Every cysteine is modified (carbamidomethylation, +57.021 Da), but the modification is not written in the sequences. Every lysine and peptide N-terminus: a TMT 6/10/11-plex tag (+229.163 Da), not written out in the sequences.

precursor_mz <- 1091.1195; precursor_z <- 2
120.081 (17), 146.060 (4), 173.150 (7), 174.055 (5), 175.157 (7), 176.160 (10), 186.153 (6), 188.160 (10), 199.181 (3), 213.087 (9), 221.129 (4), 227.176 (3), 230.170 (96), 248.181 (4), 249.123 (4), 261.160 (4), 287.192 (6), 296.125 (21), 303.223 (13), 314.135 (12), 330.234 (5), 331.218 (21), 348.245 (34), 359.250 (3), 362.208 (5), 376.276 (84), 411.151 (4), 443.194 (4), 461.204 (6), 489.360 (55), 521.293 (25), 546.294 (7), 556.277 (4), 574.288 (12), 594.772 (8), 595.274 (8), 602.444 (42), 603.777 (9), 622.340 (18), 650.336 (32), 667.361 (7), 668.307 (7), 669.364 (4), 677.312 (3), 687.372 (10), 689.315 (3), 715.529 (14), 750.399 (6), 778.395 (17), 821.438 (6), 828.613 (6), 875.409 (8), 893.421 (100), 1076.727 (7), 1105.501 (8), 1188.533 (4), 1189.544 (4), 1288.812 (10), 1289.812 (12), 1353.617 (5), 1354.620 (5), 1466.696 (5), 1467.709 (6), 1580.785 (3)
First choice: TW(kyn)EQDPDTFLIIIK
Est. probability: 0.90
PTMs: oxidation to kynurenine on W2
Elemental formula: C96[13C]8H163N19[15N]2O29
Monoisotopic mass: 2180.2135 Da
Matched intensity: 80%
Cleavages seen: 11 of 13
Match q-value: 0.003
Neutral mass: 2180.224 Da
Ions assigned: 376.28 y1, 489.36 y2, 602.44 y3, 715.53 y4, 828.61 y5, 1076.73 y7, 1288.81 y9, 331.22 b1, 521.29 b2, 650.34 b3, 778.40 b4, 893.42 b5, 1105.50 b7, 1353.62 b9, 1466.70 b10, 359.25 y1-NH3, 875.41 b5-H2O, 1188.53 b8-H2O, 303.22 a1, 622.34 a3, 750.40 a4, 199.18 int(LI-CO), 213.09 int(DP), 221.13 int(TF-CO), 227.18 int(LI), 249.12 int(TF), 261.16 int(FL), 296.13 int(PDT-H2O), 314.14 int(PDT), 362.21 int(TFL), 461.20 int(PDTF), 574.29 int(PDTFL), 687.37 int(PDTFLI), 120.08 imm. F, 230.17 cleaved tag, 1189.54 b8-H2O iso1, 1289.81 y9 iso1, 1354.62 b9 iso1, 1467.71 b10 iso1

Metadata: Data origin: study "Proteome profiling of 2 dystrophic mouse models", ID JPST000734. Sample species: Mus musculus. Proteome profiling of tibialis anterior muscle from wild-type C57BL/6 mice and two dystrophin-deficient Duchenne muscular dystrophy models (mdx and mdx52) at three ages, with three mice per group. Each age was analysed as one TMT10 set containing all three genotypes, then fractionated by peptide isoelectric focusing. Experimental condition: strain: C57BL/6 background; material: tibialis anterior muscle; health: mixed: healthy and Duchenne muscular dystrophy models; multiplexed genotypes: wild type, mdx, mdx52 (3 mice each); fraction: IEF fraction 18. The sample was digested using trypsin. Fragmentation: HCD; instrument: Q Exactive.